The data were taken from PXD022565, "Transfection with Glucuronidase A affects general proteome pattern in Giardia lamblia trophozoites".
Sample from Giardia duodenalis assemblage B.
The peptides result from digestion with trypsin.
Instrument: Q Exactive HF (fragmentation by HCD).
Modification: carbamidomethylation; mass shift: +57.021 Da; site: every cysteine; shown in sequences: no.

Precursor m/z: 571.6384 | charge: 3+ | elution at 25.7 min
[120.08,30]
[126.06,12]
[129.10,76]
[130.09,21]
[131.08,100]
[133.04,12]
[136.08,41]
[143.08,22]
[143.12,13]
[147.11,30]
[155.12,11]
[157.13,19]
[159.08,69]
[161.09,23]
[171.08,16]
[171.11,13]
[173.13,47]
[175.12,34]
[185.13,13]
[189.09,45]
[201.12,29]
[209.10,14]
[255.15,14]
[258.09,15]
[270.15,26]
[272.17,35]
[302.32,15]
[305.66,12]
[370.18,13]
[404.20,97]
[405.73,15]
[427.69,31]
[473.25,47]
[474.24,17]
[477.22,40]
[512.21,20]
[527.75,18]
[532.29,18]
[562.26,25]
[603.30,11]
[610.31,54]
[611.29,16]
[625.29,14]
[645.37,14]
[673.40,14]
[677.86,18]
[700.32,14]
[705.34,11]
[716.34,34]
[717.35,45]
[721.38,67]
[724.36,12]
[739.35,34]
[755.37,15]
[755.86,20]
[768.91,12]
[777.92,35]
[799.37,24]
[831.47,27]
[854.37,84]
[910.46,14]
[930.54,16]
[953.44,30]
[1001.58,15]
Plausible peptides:
#1 SALSTDHAVSVLKPCK (prob. 99%)
Theoretical neutral mass: 1711.8927 Da; Intensity explained: 35%; Backbone bonds with an ion: 10 of 15; Stretches of unproven order: S1-A2, T5-H7, S10-V11, P14-C15
Interpreted peaks: 129.10 [y_1-H2O] | 130.09 [y_1-NH3] | 131.08 [a_2] | 133.04 [immonium C(cam)] | 147.11 [y_1] | 159.08 [b_2] | 404.20 [y_3] | 532.29 [y_4] | 645.37 [y_5] | 677.86 [y_12(2+)] | 721.38 [y_13(2+)] | 768.91 [y_14-H2O(2+)] | 777.92 [y_14(2+)] | 831.47 [y_7] | 930.54 [y_8] | 1001.58 [y_9]